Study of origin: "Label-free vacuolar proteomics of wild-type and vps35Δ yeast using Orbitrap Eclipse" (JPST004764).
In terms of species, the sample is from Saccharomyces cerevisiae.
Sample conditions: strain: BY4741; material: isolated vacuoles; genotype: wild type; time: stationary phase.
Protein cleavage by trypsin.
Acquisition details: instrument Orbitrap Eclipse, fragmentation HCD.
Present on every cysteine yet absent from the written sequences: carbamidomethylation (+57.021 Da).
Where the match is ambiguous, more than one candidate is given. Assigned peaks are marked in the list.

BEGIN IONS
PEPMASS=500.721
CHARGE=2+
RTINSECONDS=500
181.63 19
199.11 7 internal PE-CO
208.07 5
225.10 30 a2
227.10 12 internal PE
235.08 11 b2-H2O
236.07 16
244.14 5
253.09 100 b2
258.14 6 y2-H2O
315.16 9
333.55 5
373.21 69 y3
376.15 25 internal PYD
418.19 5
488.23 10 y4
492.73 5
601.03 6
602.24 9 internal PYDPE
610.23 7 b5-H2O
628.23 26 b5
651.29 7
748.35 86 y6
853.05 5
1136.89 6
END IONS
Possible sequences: {"DHPYDPEK": "very strong, 99%"}
PTMs: none
Matched intensity: 81%
Bonds covered: 3 of 7
From protein: V-type proton ATPase subunit F (VMA7, P39111)
Residues: 98-105
Protein's organism: Saccharomyces cerevisiae
Order not shown by the fragments: D1-H2, P3-Y4, P6-K8